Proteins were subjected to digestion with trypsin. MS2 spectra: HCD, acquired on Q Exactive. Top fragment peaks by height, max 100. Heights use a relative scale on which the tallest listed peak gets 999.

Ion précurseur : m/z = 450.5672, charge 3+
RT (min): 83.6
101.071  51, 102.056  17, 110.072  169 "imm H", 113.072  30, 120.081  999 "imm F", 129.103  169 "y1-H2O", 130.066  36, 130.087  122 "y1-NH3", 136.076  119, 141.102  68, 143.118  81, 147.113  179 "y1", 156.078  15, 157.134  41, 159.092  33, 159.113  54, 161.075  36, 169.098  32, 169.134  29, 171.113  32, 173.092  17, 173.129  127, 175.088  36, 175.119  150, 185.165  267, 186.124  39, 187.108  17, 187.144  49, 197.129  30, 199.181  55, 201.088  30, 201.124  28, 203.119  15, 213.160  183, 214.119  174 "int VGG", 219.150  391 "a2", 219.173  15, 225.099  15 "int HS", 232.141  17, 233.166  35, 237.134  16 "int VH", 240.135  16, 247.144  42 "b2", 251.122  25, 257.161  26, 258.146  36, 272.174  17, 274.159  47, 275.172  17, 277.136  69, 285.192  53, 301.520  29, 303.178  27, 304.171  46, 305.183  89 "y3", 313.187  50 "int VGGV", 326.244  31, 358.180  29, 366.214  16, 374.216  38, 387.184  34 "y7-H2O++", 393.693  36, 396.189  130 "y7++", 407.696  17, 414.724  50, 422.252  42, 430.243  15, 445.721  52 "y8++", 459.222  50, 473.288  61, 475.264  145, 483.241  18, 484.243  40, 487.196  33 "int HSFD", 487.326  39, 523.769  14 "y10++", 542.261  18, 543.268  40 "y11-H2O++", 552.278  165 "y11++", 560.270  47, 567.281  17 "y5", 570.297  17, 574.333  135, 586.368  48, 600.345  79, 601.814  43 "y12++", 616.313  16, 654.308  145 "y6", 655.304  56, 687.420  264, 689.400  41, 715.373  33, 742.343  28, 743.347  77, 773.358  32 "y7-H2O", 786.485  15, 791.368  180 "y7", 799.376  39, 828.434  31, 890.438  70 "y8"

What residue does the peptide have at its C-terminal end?
Lysine (K).

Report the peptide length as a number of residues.
13 amino acid residues.

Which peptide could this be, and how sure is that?
- FVGGVVHSFDGTK (prob. 0.99)

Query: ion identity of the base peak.
Identity of m/z 120.081: imm F - the immonium ion of phenylalanine.

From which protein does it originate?
Deoxyribonuclease TATDN1 (TATDN1, A0A8V0Y0W3, Gallus gallus), residues 152 to 164.